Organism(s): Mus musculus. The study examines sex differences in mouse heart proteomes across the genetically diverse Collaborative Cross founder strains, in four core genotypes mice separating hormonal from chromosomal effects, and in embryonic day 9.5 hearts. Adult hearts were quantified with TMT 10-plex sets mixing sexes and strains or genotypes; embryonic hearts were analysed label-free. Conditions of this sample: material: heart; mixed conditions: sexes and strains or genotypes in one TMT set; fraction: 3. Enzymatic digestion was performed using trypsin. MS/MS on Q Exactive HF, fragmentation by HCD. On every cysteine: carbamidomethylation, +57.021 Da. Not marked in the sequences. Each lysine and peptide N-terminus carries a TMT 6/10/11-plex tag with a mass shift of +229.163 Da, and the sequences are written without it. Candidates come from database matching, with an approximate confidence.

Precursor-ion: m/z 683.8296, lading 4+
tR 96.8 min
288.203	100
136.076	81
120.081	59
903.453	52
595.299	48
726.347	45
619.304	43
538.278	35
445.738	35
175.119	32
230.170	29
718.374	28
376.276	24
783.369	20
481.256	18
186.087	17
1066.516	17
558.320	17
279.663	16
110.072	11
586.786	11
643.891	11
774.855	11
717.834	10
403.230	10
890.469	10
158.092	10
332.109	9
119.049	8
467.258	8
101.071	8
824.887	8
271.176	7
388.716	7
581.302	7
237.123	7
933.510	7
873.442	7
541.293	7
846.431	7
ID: RGDFANANNFDNTYGQVSEDLR
Reliability: confident
PTMs: only the fixed ones; Monoisotopic mass: 2731.2789 Da; Intensity explained: 91%; Bonds covered: 16 of 21; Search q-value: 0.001; Taxon: Mus musculus; Order not shown by the fragments: R1-D3, F4-A5, F10-D11, S18-E19
Assignments: 101.071 = imm Q | 120.081 = imm F | 136.076 = imm Y | 158.092 = y1-17 | 175.119 = y1 | 186.087 = AN internal | 230.170 = intact tag | 271.176 = y2-17 | 279.663 = b3^2+ | 288.203 = y2 | 332.109 = SED internal | 388.716 = b5^2+ | 403.230 = y3 | 445.738 = b6^2+ | 481.256 = b7^2+ | 538.278 = b8^2+ | 541.293 = b3-17 | 558.320 = b3 | 586.786 = b9-17^2+ | 595.299 = b9^2+ | 619.304 = y5 | 717.834 = b11-17^2+ | 718.374 = y6 | 726.347 = b11^2+ | 774.855 = b12-17^2+ | 783.369 = b12^2+ | 824.887 = b13-18^2+ | 846.431 = y7 | 873.442 = b6-17 | 890.469 = b6 | 903.453 = y8 | 1066.516 = y9